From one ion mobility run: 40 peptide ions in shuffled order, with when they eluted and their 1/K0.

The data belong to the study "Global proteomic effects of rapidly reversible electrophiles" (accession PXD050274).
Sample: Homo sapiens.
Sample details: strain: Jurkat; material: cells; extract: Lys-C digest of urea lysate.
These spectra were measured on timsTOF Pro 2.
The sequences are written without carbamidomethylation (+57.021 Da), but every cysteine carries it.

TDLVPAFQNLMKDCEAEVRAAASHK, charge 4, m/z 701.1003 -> 1/K0 0.884, RT 41.6 min
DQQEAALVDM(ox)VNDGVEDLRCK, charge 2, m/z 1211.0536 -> 1/K0 1.229, RT 36.5 min
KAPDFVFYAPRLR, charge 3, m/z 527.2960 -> 1/K0 0.814, RT 34.0 min
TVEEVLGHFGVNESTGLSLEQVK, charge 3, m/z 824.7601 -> 1/K0 1.041, RT 40.7 min
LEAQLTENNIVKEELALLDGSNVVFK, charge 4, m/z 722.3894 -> 1/K0 0.939, RT 49.3 min
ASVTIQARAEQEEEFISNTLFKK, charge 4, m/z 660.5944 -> 1/K0 0.863, RT 42.0 min
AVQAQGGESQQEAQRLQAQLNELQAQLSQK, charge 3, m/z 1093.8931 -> 1/K0 1.099, RT 41.0 min
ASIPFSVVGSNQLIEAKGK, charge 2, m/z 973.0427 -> 1/K0 1.196, RT 36.1 min
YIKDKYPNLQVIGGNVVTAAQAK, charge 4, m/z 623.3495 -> 1/K0 0.924, RT 33.0 min
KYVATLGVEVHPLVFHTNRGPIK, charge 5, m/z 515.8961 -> 1/K0 0.833, RT 30.3 min
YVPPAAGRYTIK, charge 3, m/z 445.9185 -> 1/K0 0.773, RT 24.5 min
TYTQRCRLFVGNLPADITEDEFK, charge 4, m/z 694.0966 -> 1/K0 0.940, RT 37.3 min
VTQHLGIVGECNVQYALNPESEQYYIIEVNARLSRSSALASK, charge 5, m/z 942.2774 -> 1/K0 1.046, RT 41.8 min
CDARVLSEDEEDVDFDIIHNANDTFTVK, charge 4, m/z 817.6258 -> 1/K0 0.958, RT 39.8 min
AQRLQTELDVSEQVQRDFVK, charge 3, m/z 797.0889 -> 1/K0 0.997, RT 33.3 min
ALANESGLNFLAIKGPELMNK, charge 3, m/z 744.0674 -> 1/K0 0.972, RT 41.3 min
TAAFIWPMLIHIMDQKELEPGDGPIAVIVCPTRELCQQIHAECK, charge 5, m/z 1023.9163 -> 1/K0 1.141, RT 51.7 min
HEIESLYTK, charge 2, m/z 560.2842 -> 1/K0 0.844, RT 21.6 min
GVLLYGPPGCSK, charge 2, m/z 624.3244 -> 1/K0 0.898, RT 30.6 min
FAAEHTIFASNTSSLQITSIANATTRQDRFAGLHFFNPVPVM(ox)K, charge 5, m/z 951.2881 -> 1/K0 1.090, RT 42.5 min
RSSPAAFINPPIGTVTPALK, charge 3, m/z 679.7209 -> 1/K0 0.885, RT 36.6 min
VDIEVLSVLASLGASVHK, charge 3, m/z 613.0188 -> 1/K0 0.899, RT 51.1 min
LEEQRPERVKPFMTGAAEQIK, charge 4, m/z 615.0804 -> 1/K0 0.879, RT 25.5 min
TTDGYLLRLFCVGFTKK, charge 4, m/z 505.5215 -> 1/K0 0.763, RT 42.8 min
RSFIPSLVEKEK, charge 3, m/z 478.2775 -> 1/K0 0.770, RT 27.6 min
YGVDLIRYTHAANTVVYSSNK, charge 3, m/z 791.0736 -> 1/K0 0.930, RT 33.2 min
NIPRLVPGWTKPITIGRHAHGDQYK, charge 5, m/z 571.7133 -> 1/K0 0.854, RT 28.7 min
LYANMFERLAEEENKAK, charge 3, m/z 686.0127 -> 1/K0 0.924, RT 34.7 min
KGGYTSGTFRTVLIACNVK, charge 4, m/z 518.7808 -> 1/K0 0.792, RT 29.7 min
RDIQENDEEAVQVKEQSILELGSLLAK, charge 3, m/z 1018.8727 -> 1/K0 1.116, RT 43.7 min
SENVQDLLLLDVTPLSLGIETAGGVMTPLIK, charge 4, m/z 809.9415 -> 1/K0 1.011, RT 54.2 min
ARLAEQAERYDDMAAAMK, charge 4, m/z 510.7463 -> 1/K0 0.749, RT 27.7 min
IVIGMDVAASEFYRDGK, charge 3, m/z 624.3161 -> 1/K0 0.884, RT 37.7 min
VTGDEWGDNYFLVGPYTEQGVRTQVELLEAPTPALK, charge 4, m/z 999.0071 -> 1/K0 1.133, RT 47.7 min
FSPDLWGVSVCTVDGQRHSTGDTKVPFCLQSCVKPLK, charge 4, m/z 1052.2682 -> 1/K0 1.170, RT 38.0 min
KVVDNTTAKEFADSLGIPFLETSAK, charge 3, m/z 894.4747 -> 1/K0 0.981, RT 43.0 min
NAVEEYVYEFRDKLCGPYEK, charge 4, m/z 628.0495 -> 1/K0 0.854, RT 41.2 min
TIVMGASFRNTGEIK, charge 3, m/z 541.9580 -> 1/K0 0.850, RT 28.7 min
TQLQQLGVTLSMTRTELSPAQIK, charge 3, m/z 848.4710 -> 1/K0 1.073, RT 40.2 min
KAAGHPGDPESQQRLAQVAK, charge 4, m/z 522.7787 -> 1/K0 0.807, RT 17.4 min